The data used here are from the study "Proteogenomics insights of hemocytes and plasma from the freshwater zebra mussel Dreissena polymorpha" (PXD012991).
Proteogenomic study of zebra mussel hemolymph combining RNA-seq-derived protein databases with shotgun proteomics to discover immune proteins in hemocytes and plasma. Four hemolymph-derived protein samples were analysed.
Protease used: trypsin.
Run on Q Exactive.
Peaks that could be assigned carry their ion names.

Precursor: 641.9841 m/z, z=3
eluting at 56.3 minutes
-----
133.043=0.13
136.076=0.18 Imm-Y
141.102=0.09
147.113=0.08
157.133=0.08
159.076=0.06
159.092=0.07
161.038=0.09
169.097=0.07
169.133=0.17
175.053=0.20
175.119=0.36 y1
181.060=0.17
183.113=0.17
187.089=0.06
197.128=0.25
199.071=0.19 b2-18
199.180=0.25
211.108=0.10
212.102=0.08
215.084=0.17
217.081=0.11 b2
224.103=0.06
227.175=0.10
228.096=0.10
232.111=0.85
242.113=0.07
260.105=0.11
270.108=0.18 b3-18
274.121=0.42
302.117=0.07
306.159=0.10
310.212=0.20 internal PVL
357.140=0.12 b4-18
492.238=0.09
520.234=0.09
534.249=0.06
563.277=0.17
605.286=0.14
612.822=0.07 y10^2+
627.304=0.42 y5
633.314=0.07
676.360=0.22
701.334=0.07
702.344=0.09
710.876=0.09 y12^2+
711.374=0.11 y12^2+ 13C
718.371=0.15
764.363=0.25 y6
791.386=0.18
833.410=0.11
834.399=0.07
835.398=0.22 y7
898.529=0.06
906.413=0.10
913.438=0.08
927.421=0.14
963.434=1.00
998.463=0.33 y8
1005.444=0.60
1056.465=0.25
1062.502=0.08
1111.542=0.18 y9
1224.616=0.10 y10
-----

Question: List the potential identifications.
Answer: (+42.01)-SSASEPVLLYAHPSMHR
Chance of being right: 99%